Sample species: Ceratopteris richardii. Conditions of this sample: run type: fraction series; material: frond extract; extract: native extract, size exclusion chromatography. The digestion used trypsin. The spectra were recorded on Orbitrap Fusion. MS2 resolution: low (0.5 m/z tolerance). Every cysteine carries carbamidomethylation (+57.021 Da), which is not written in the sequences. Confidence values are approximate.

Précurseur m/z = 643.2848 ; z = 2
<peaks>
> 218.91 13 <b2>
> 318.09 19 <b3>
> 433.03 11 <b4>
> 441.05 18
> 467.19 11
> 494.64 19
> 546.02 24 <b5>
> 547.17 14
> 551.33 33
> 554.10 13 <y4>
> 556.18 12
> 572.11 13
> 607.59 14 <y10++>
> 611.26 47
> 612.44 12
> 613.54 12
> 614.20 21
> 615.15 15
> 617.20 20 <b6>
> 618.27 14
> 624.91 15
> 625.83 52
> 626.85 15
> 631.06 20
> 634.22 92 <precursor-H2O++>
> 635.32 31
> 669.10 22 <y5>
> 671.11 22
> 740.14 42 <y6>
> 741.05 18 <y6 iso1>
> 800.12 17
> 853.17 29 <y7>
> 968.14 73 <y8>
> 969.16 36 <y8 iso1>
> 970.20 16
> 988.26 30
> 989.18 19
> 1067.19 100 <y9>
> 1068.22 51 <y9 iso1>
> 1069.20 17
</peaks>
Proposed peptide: AM[Oxidation]VDLADDEYK
Reliability: near certain
Calculated monoisotopic mass: 1284.5544 Da
Error: +0.5 ppm
Backbone bonds with an ion: 7 of 10
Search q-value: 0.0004
Protein match: glucose-6-phosphate 1-epimerase (KP509_29G016800, A0A8T2R6N2)
Measured neutral mass: 1284.555 Da
Order taken from the database: D8-K11